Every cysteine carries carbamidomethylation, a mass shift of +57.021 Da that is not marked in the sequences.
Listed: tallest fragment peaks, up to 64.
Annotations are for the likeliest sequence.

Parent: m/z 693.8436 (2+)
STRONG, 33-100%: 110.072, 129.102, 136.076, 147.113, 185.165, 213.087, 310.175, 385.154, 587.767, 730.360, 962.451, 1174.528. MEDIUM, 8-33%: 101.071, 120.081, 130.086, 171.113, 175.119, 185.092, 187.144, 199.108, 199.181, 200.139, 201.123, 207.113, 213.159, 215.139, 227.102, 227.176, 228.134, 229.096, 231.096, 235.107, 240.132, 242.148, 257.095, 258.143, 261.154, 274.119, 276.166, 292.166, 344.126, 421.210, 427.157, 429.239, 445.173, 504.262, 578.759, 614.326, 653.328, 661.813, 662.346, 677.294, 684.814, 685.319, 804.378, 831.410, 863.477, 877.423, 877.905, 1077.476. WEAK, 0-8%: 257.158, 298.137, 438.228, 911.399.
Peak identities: 147.113 [y1], 504.262 [y4], 730.360 [y6], 831.410 [y7], 962.451 [y8], 1077.476 [y9], 1174.528 [y10], 587.767 [y10(2+)], 213.159 [b2], 129.102 [y1-H2O], 130.086 [y1-NH3], 258.143 [y2-H2O], 578.759 [y10-H2O(2+)], 185.165 [a2], 344.126 [internal PDM], 445.173 [internal PDMT]
Top hit: IVPDMTPEEVEK (0.99)
Molecular formula: C60H99N13O22S
Taxon: Nasonia vitripennis
Precursor neutral mass: 1385.673 Da
Order taken from the database: I1-V2, P7-E8, E9-E11

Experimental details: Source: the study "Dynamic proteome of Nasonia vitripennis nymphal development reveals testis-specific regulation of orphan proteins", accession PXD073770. The sample material stems from Nasonia vitripennis. Protein digestion was performed with trypsin. What were the spectra measured on? Q Exactive HF.